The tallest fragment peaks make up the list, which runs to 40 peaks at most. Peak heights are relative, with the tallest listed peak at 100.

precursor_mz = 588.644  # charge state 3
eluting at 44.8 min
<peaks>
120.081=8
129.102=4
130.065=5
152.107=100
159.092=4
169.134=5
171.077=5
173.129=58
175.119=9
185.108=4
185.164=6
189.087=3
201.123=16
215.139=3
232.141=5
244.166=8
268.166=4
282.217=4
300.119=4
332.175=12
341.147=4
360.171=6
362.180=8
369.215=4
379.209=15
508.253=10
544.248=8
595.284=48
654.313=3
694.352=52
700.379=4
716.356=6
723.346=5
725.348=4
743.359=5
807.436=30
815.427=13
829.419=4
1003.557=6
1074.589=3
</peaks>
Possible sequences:
  SLSTEATAK(+68.03)IVSEFGR (prob. 0.99)
Modified residues: crotonylation on K9
Monoisotopic mass: 1762.9101 Da
Taxon: Escherichia coli
Residues whose order the peaks leave open: S1-L2, S3-T7
Assignments:
mz,ion
120.081,F immonium
171.077,int(ST-18)
173.129,a2
175.119,y1
189.087,int(ST)
201.123,b2
232.141,y2
268.166,int(AK(+68.03))
362.180,y3-17
369.215,int(TAK(+68.03))
379.209,y3
508.253,y4
595.284,y5
694.352,y6
743.359,b8-18
807.436,y7
1003.557,y8
1074.589,y9

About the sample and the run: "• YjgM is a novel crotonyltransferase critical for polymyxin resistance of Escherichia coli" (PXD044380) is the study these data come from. Sample: Escherichia coli. Sample details: material: whole-cell protein; genotype: wild type; extract: crotonyl-lysine peptide enrichment. Peptides were produced with trypsin as the protease. MS2 spectra: HCD, acquired on Q Exactive.